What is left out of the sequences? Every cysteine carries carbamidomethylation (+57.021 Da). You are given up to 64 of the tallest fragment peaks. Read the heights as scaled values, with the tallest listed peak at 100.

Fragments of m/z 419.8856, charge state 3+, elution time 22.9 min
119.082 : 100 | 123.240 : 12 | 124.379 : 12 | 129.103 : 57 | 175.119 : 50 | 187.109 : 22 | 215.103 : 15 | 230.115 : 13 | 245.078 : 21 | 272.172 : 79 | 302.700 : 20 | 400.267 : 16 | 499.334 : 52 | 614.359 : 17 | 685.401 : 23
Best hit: TQVDEADVKPR (confidence 0.99)
Modified residues: none
Elemental formula: C52H88N16O20
Calculated mass: 1256.6361 Da
Intensity explained: 60%
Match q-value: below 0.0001
Observed mass: 1256.635 Da
Order not fixed by the main ion series: T1-Q2, V3-E5
Assignments: 175.119 is y1 | 187.109 is int VD-CO | 215.103 is int VD | 230.115 is b2 | 245.078 is int DE | 272.172 is y2 | 400.267 is y3 | 499.334 is y4 | 614.359 is y5 | 685.401 is y6

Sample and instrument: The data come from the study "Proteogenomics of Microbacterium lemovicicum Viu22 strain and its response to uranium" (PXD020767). This one is from Microbacterium sp. LEw-1055. Proteins separated by SDS-PAGE, bands sliced and digested with trypsin; peptides analysed by nanoLC-MS/MS on a Q Exactive HF with a 180-min gradient. Digestion protease: trypsin. The instrument used was Q Exactive HF.